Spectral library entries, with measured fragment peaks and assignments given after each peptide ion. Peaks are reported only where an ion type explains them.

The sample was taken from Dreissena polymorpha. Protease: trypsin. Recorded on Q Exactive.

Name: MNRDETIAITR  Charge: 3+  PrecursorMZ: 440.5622
peak 102.056 / 49 Imm-E
peak 104.053 / 254 Imm-M
peak 157.133 / 206 int. IA-CO
peak 158.092 / 102 y1-NH3
peak 175.119 / 447 y1
peak 185.128 / 100 int. IA
peak 187.144 / 98 int. TI-CO
peak 215.138 / 53 int. TI
peak 259.139 / 169 y2-NH3
peak 276.167 / 249 y2
peak 389.251 / 334 y3
peak 460.287 / 999 y4
peak 517.220 / 95 b4
peak 573.376 / 177 y5
peak 594.820 / 126 y10^2+
peak 618.267 / 90 a5
peak 646.261 / 196 b5
peak 729.299 / 261 b6-H2O
peak 747.307 / 343 b6
Probability: 99%

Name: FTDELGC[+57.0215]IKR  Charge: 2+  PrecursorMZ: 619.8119
peak 86.097 / 394 Imm-L/I
peak 102.055 / 124 Imm-E
peak 120.081 / 999 Imm-F
peak 175.118 / 482 y1
peak 215.139 / 120 int. EL-CO
peak 217.081 / 159 int. TD
peak 221.128 / 467 a2
peak 231.112 / 124 b2-H2O
peak 243.133 / 89 int. EL
peak 245.076 / 149 int. DE
peak 249.124 / 205 b2
peak 364.149 / 138 b3
peak 373.720 / 85 y6^2+
peak 429.238 / 122 y7-H2O^2+
peak 493.191 / 102 b4
peak 495.755 / 134 y8^2+
peak 546.279 / 173 y9^2+
peak 576.328 / 89 y4
peak 633.349 / 787 y5
peak 746.434 / 391 y6
peak 875.474 / 281 y7
peak 990.503 / 659 y8
peak 1091.553 / 174 y9
Probability: 99%

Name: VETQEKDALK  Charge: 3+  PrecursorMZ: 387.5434
peak 84.045 / 275 Imm-E-H2O
peak 84.081 / 999 Imm-K-NH3
peak 86.097 / 748 Imm-L/I
peak 101.071 / 174 Imm-Q
peak 102.055 / 303 Imm-E
peak 129.102 / 993 y1-H2O
peak 130.086 / 701 y1-NH3
peak 147.113 / 828 y1
peak 201.123 / 388 a2
peak 229.118 / 113 b2
peak 230.113 / 182 int. TQ
peak 260.197 / 103 y2
peak 331.233 / 207 y3
peak 407.719 / 134 y7-NH3^2+
peak 446.261 / 148 y4
peak 466.756 / 181 y8^2+
peak 522.272 / 114 y9-H2O^2+
peak 574.354 / 146 y5
peak 703.400 / 282 y6
peak 814.427 / 61 y7-NH3
Probability: 99%